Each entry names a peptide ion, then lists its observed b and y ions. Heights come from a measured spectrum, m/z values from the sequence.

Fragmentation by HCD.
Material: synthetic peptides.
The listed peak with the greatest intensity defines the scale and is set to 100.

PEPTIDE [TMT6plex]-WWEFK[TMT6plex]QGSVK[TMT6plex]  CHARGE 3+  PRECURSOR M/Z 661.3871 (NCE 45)
376.28 84 y1
416.25 100 b1
475.34 27 y2
552.86 6 y6²⁺
562.38 20 y3
602.33 38 b2
618.35 9 b5²⁺
619.40 63 y4
626.39 12 y7²⁺
682.38 5 b6²⁺
690.92 7 y8²⁺
710.89 6 b7²⁺
731.37 75 b3
747.46 37 y5
754.41 5 b8²⁺
783.96 13 y9²⁺
878.44 27 b4
1104.71 5 y6

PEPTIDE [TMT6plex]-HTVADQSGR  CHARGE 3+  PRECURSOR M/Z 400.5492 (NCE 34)
175.12 100 y1
184.12 30 b1²⁺
232.14 14 y2
234.64 23 b2²⁺
284.18 10 b3²⁺
319.17 30 y3
367.23 77 b1
377.21 6 b5²⁺
447.23 55 y4
468.28 57 b2
562.26 36 y5
567.35 8 b3
633.30 64 y6
732.36 5 y7
753.41 5 b5

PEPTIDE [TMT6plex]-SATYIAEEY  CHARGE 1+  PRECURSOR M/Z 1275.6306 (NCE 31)
182.08 1 y1
317.20 12 b1
388.24 18 b2
489.29 46 b3
652.35 100 b4
765.43 81 b5
836.47 50 b6
965.51 48 b7
1094.56 37 b8

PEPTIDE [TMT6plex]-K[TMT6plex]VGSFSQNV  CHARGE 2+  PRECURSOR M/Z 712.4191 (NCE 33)
118.09 1 y1
232.13 11 y2
360.19 3 y3
415.78 7 b4²⁺
447.22 2 y4
489.31 16 b5²⁺
532.83 24 b6²⁺
587.43 11 b1
596.86 74 b7²⁺
653.88 100 b8²⁺
686.50 5 b2
743.52 3 b3
830.55 4 b4
837.41 2 y8
977.62 6 b5
1064.65 7 b6
1192.71 5 b7

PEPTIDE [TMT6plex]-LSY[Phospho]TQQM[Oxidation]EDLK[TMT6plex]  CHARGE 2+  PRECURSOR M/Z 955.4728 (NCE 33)
343.25 46 b1
376.28 50 y1
430.29 18 b2
489.36 100 y2
604.39 19 y3
673.32 9 b3
733.43 12 y4
774.36 8 b4
880.46 33 y5
902.42 15 b5
1008.52 4 y6
1030.48 15 b6
1136.58 2 y7
1177.52 3 b7
1237.63 6 y8
1306.56 3 b8
1421.59 15 b9
1480.66 3 y9
1534.67 4 b10
1567.69 6 y10

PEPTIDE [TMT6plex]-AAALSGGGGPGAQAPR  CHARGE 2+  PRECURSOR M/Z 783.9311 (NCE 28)
272.17 28 y2
301.21 55 b1
343.21 15 y3
372.24 57 b2
443.28 79 b3
471.27 9 y4
556.37 100 b4
643.40 52 b5
696.38 19 y7
700.42 18 b6
753.40 19 y8
757.44 16 b7
810.42 13 y9
814.46 22 b8
867.44 12 y10
871.48 26 b9
924.46 48 y11
1011.50 66 y12
1096.59 14 b12
1124.58 32 y13
1195.62 20 y14
1224.65 12 b13
1266.65 32 y15
1295.69 14 b14

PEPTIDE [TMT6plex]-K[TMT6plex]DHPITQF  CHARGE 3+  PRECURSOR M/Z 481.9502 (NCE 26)
166.09 27 y1
294.14 8 y2
351.73 34 b2²⁺
395.19 10 y3
420.26 100 b3²⁺
468.79 20 b4²⁺
525.33 94 b5²⁺
575.85 40 b6²⁺
605.33 5 y5
639.88 28 b7²⁺
702.46 16 b2
839.51 3 b3

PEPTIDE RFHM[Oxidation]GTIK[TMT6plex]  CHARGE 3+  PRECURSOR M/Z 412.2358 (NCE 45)
221.12 31 b3²⁺
294.64 5 b4²⁺
304.18 48 b2
376.28 100 y1
441.24 67 b3
489.36 31 y2
590.41 5 y3
647.43 6 y4

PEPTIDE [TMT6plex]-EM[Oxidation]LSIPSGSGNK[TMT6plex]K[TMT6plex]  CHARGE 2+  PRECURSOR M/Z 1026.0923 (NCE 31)
359.21 9 b1
376.28 7 y1
506.25 6 b2
616.87 11 y8²⁺
619.33 9 b3
673.41 2 y9²⁺
706.36 19 b4
716.93 3 y10²⁺
733.53 6 y2
773.47 3 y11²⁺
819.45 38 b5
846.99 4 y12²⁺
904.60 5 y4
991.63 3 y5
1048.65 6 y6
1135.68 4 y7
1232.74 100 y8
1345.82 8 y9
1432.85 8 y10
1545.94 4 y11